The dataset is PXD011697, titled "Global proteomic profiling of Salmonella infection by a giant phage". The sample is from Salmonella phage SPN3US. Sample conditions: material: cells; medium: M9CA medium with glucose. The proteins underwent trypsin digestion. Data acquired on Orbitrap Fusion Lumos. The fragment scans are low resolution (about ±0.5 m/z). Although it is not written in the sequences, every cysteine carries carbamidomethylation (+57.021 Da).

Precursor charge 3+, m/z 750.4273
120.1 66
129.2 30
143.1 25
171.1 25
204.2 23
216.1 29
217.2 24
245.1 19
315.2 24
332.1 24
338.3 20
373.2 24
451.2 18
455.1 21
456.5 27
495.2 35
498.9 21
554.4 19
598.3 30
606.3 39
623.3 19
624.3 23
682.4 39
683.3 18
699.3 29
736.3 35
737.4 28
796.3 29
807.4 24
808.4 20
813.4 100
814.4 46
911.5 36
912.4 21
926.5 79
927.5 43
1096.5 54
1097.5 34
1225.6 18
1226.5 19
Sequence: PFKPLVTAGIEGLLNTFLYR 99%
Calculated mass: 2248.2620 Da
Explained intensity: 63%
Bond coverage: 13 of 19
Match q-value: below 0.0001
Measured neutral mass: 2248.260 Da
Stretches of unproven order: P1-F2, P4-V6, T7-G9, Y19-R20
Annotated peaks: [(120.1, "immonium F"), (245.1, "b2"), (338.3, "y2"), (373.2, "b3"), (451.2, "y3"), (456.5, "b9^2"), (598.3, "y4"), (606.3, "b12^2"), (682.4, "b6"), (683.3, "b6 M+1"), (699.3, "y5"), (796.3, "y6-NH3"), (813.4, "y6"), (814.4, "y6 M+1"), (911.5, "b9"), (912.4, "b9 M+1"), (926.5, "y7"), (927.5, "y7 M+1"), (1096.5, "y9"), (1097.5, "y9 M+1"), (1225.6, "y10")]